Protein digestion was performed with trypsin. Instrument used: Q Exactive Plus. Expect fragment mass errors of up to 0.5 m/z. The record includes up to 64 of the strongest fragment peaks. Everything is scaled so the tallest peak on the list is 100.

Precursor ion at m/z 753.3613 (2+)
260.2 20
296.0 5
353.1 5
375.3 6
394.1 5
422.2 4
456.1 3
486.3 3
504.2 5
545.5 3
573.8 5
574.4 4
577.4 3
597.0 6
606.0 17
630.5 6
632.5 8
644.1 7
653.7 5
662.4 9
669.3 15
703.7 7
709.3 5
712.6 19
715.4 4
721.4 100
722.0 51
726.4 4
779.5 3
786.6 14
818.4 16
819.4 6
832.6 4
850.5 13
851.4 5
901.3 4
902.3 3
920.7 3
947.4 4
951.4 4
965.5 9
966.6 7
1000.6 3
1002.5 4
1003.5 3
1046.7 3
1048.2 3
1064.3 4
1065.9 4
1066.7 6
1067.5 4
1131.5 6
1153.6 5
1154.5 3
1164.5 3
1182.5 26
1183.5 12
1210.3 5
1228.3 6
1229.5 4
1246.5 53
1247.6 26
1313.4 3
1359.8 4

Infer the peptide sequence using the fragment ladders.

With m/z 753.3613 and charge 2+, the precursor has a neutral mass of 1504.708 Da.

y ions in order from the C-terminus, measured from water plus a proton (19.018):
y2 260.2: +241.2 = a mass that would fit K/Q + L/I
y3 375.3: +115.1 = D
y4 504.2: +128.9 = E
y5 632.5: +128.3 = K/Q
y6 779.5: +147.0 = a gap consistent with F, or M(+15.99)
y7 850.5: +71.0 = A
y8 965.5: +115.0 = D
y9 1066.7: +101.2 = T
y10 1153.6: +86.9 = S
Subtracting the last y ion from MH+: 352.1 = a gap, left open

Series: b; read from: N-terminus; start: a proton (1.007):
b ion 1002.5: +1001.5 = a gap, left open
b ion 1131.5: +129.0 = E
b ion 1246.5: +115.0 = D
b ion 1359.8: +113.3 = L/I
MH+ - H2O - last b ion: 127.9 = K/Q

Sequence with mass gaps: (352.1 Da)STDA(147.0 Da)(K/Q)EDL(K/Q). L is written for L/I.

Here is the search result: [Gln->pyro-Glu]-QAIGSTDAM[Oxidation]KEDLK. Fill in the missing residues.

- [Gln->pyro-Glu]-QAIG: calculated 352.175, observed 352.1
- M[Oxidation]: calculated 147.035, observed 147.0
Total: 1504.708 Da calculated, 1504.708 Da from the precursor.

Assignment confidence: confident, 99%
Marked peaks: 260.2 (y(2)), 375.3 (y(3)), 504.2 (y(4)), 632.5 (y(5)), 779.5 (y(6)), 850.5 (y(7)), 965.5 (y(8)), 1066.7 (y(9)), 1153.6 (y(10)), 577.4 (y(10)++), 606.0 (y(11)++), 662.4 (y(12)++), 1002.5 (b(10)), 1131.5 (b(11)), 1246.5 (b(12)), 1359.8 (b(13)), 486.3 (y(4)-H2O), 422.2 (b(5)-H2O), 709.3 (b(8)-H2O), 851.4 (y(7) isotope), 966.6 (y(8) isotope), 1067.5 (y(9) isotope), 1154.5 (y(10) isotope), 1247.6 (b(12) isotope)